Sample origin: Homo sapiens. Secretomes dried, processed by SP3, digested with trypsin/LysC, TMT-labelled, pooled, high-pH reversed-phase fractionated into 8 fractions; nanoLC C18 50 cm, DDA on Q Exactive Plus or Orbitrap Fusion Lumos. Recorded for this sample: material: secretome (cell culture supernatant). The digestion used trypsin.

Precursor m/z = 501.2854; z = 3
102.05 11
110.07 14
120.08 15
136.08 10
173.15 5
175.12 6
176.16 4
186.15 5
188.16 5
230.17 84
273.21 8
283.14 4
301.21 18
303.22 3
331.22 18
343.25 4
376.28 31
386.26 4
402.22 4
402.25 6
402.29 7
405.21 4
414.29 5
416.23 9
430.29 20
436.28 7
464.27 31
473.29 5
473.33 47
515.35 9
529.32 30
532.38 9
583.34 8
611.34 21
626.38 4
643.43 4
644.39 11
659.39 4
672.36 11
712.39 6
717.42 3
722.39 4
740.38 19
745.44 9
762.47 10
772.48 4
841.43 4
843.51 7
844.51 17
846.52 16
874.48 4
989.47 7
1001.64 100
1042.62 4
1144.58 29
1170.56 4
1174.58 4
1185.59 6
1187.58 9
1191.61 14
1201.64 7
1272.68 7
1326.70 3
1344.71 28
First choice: (+229.16)-AYFETERK(+229.16)
Match confidence: secure, 99%
Mass error: +0.1 ppm
Matched intensity: 40%
Bonds covered: 7 of 7
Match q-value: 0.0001
Protein match: Eukaryotic peptide chain release factor GTP-binding subunit ERF3B (GSPT2, Q8IYD1)
Protein positions: 274-281
Organism: Homo sapiens
Measured neutral mass: 1500.834 Da
Interpreted peaks: immonium E = 102.05; immonium F = 120.08; immonium Y = 136.08; intact tag = 230.17; a1 = 273.21; b1 = 301.21; y1 = 376.28; a2 = 436.28; b2 = 464.27; y2-NH3 = 515.35; y2 = 532.38; a3 = 583.34; b3 = 611.34; y3-NH3 = 644.39; a4 = 712.39; b4 = 740.38; y4-NH3 = 745.44; y4 = 762.47; b5 = 841.43; y5-NH3 = 874.48; y7 = 1201.64